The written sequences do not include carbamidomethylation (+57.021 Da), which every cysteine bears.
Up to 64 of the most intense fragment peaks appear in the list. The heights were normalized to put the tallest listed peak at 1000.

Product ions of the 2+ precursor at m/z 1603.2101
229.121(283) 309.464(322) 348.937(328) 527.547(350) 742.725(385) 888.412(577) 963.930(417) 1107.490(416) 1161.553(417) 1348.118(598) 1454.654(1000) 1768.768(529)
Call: DNSDFDLLTVSETANEPPQDEGNSFNSPR(+10), low, 60% or something unlisted, low, 40%
Neutral mass: 3204.406 Da
Fragment matches: 1454.654 -> y13 | 888.412 -> y8 | 1768.768 -> y16

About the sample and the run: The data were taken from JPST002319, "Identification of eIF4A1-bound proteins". Organism of origin: Homo sapiens. Recorded for this sample: strain: HEK293; material: cells; extract: streptavidin pulldown; silac mix: light naive cells vs heavy SBP-tagged eIF4A1-expressing cells. Digestion enzyme: trypsin. Which instrument? Q Exactive.